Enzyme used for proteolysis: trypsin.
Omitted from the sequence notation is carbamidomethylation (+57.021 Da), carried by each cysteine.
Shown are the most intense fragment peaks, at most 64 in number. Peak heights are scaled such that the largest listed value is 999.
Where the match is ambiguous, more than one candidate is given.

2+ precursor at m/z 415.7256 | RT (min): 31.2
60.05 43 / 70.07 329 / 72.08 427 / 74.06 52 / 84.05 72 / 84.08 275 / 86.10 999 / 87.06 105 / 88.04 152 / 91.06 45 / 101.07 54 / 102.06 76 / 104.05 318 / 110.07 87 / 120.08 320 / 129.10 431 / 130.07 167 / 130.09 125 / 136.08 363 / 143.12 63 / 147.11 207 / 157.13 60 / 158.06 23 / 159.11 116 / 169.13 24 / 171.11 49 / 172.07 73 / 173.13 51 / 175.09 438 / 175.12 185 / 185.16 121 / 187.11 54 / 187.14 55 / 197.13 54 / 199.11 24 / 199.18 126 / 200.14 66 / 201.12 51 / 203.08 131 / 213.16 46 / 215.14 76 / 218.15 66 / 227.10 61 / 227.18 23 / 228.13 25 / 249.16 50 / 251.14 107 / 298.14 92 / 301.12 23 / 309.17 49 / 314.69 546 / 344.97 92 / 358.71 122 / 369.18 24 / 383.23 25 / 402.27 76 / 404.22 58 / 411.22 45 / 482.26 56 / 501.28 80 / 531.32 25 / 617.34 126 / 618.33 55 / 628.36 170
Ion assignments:
immonium P: 70.07
immonium V: 72.08
immonium E-H2O: 84.05
immonium K-NH3: 84.08
immonium E: 102.06
immonium M: 104.05
y1-H2O: 129.10
y1-NH3: 130.09
y1: 147.11
a2: 175.09
b2: 203.08
y6^2: 314.69
PVGVE internal: 482.26
y5: 531.32
y6: 628.36
Proposed peptide: MAPVGVEK
Conf.: 0.85
Modifications: none
Calculated monoisotopic mass: 829.4368 Da
Share of listed intensity explained: 43%
Bond coverage: 3 of 7
Source protein: Cytoplasmic dynein 1 light intermediate chain 2 (DYNC1LI2, O43237)
Position in protein: 1-8
Measured neutral mass: 829.437 Da
Stretches of unproven order: M1-A2, V4-E7